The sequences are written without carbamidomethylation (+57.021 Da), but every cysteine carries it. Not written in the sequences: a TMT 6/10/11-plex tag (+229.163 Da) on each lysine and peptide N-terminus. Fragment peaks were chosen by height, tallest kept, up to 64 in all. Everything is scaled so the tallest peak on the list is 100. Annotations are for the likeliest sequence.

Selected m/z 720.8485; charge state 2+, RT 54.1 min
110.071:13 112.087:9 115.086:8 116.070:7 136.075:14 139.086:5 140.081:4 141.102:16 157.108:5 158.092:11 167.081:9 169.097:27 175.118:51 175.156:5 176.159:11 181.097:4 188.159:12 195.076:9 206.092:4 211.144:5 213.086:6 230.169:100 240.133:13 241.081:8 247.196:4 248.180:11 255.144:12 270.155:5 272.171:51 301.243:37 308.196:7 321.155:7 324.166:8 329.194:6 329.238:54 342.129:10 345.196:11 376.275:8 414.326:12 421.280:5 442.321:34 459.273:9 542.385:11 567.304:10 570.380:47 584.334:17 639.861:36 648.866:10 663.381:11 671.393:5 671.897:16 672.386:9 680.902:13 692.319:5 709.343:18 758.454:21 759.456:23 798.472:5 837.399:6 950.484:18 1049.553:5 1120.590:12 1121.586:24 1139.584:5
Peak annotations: y1 (175.118) | y2 (272.171) | b1 (329.238) | b2 (442.321) | b3 (570.380) | b5 (798.472) | y1-H2O (157.108) | y1-NH3 (158.092) | y2-NH3 (255.144) | a1 (301.243) | a2 (414.326) | a3 (542.385) | imm(R-NH3) (112.087) | cleaved tag (230.169)
Rank 1: VIQPMGM(+15.99)S(+79.97)PR 85%; alternatively VIQPM(+15.99)GMS(+79.97)PR 10%
The peaks do not settle the modification site.
Mass error: -3.1 ppm; Backbone bonds with an ion: 6 of 9; Protein match: Chaperone Ric-8A (RIC8A, Q9NPQ8); Location: 495-504; Neutral mass: 1439.682 Da; Stretches of unproven order: P4-M5, G6-S8

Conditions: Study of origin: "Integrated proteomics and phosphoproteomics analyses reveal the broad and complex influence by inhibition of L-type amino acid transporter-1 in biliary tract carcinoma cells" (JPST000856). The specimen is from Homo sapiens. Experimental condition: strain: KKU-100; material: biliary tract cancer cells; extract: IMAC phosphopeptide enrichment. Protease: trypsin. Tandem mass spectra were obtained on Q Exactive.